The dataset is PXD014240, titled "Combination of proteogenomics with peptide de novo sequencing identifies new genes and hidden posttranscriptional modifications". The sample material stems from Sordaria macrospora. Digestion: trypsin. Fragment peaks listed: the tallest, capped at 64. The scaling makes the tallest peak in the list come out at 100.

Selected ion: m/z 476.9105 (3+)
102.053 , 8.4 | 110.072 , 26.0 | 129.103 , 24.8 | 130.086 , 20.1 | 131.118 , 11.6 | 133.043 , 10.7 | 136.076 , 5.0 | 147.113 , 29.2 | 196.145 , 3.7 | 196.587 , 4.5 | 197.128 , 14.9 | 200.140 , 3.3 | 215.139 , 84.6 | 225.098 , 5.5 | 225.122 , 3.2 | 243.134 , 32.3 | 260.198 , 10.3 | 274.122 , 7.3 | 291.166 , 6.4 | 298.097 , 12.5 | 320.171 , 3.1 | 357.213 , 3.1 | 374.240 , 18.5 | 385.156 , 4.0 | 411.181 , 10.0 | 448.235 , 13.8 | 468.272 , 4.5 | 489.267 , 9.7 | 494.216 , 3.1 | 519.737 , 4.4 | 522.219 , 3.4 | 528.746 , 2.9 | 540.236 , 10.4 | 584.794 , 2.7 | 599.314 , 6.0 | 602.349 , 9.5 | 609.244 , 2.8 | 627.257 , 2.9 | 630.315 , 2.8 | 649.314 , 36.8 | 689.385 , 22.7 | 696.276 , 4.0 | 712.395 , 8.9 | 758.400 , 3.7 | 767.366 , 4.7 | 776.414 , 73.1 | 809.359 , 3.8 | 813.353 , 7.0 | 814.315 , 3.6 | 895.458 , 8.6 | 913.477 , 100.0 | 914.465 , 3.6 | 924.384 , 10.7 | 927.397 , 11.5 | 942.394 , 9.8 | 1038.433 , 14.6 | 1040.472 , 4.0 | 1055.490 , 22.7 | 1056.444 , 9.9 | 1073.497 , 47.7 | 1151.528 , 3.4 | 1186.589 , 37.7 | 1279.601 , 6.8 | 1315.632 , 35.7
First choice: LELC(+57.02)HSSLDNLK (confident)
Modifications: carbamidomethylation on C4
Formula: C60H101N17O21S
Calculated monoisotopic mass: 1427.7079 Da
Matched intensity: 78%
Bond coverage: 11 of 11
Source protein: Uncharacterized protein (SMACR_05521, A0A8S8ZW50)
Residues: 157-168
Organism: Sordaria macrospora
Observed mass: 1427.710 Da
Order not fixed by the main ion series: none
Annotation: [(110.072, "immonium H"), (129.103, "y1-H2O"), (130.086, "y1-NH3"), (133.043, "immonium C(cam)"), (147.113, "y1"), (215.139, "a2"), (225.098, "HS internal"), (225.122, "b2-H2O"), (243.134, "b2"), (260.198, "y2"), (274.122, "LC(+57.02) internal"), (298.097, "C(+57.02)H internal"), (357.213, "y3-NH3"), (374.240, "y3"), (411.181, "LC(+57.02)H internal"), (448.235, "y8-H2O^2"), (489.267, "y4"), (528.746, "y9-NH3^2"), (584.794, "y10-H2O^2"), (602.349, "y5"), (649.314, "y11-H2O^2"), (689.385, "y6"), (758.400, "y7-H2O"), (776.414, "y7"), (809.359, "b7-H2O"), (895.458, "y8-H2O"), (913.477, "y8"), (1055.490, "b9"), (1073.497, "y9"), (1151.528, "b10-H2O"), (1186.589, "y10"), (1315.632, "y11")]